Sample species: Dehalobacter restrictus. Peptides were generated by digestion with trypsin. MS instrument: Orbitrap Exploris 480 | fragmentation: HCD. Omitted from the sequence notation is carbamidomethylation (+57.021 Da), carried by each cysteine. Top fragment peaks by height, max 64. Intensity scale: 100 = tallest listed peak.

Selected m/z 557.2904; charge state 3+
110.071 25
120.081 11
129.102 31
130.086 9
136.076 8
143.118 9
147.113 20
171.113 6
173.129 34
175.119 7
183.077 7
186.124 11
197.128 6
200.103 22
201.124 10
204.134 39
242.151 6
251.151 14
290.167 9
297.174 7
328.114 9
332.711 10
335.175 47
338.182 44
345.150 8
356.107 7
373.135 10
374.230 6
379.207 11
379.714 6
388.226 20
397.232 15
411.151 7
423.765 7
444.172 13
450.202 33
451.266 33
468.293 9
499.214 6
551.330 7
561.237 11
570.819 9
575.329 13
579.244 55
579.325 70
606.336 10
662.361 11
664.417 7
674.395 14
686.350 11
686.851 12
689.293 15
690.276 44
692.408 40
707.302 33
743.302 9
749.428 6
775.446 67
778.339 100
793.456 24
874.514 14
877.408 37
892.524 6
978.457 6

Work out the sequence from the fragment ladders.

Neutral mass 1668.849 Da (precursor m/z 557.2904, 3+).

y ions read from the C-terminal end; the starting point is water plus a proton (19.018):
y1 147.113: +128.095 = K
y2 204.134: +57.021 = G
y3 335.175: +131.041 = M
y4 450.202: +115.027 = D
y5 579.244: +129.042 = E
y6 707.302: +128.058 = Q
y7 778.339: +71.037 = A
y8 877.408: +99.069 = V
y9 978.457: +101.049 = T
Step from the final y ion to the whole peptide (MH+): 691.40 = an open gap

Start at 1.007 (a proton) and follow the b series from the N-terminus:
b2 201.124: +200.117 = a gap (could be L/I + S, or T + V, in either order)
b3 338.182: +137.058 = H
b4 451.266: +113.084 = L/I
b5 579.325: +128.059 = Q
b6 692.408: +113.083 = L/I
b7 793.456: +101.048 = T
b8 892.524: +99.068 = V

Sequence with mass gaps: <gap 200.117>HLQLTVAQEDMGK. Mass does not tell L from I, so L stands for either.

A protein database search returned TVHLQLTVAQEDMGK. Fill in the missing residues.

- TV: calculated 200.116, observed 200.117
Whole peptide: calculated 1668.851 Da, measured 1668.849.

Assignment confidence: almost certain, 99%
Peak labels: imm. H at 110.07, y1-H2O+ at 129.10, y1-NH3+ at 130.09, VA-CO internal at 143.12, y1+ at 147.11, VA internal at 171.11, a2+ at 173.13, y2-H2O+ at 186.12, AQ internal at 200.10, b2+ at 201.12, y2+ at 204.13, LQ internal at 242.15, HL internal at 251.15, b5++ at 290.17, y3+ at 335.18, b3+ at 338.18, y6-H2O++ at 345.15, QED internal at 373.14, HLQ internal at 379.21, b7-H2O++ at 388.23, b7++ at 397.23, AQED internal at 444.17, y4+ at 450.20, b4+ at 451.27, a5+ at 551.33, y5-H2O+ at 561.24, y5+ at 579.24, b5+ at 579.33, a6+ at 664.42, b6-H2O+ at 674.40, y6-H2O+ at 689.29, y6-NH3+ at 690.28, b6+ at 692.41, y6+ at 707.30, b7-H2O+ at 775.45, y7+ at 778.34, b7+ at 793.46, b8-H2O+ at 874.51, y8+ at 877.41, b8+ at 892.52, y9+ at 978.46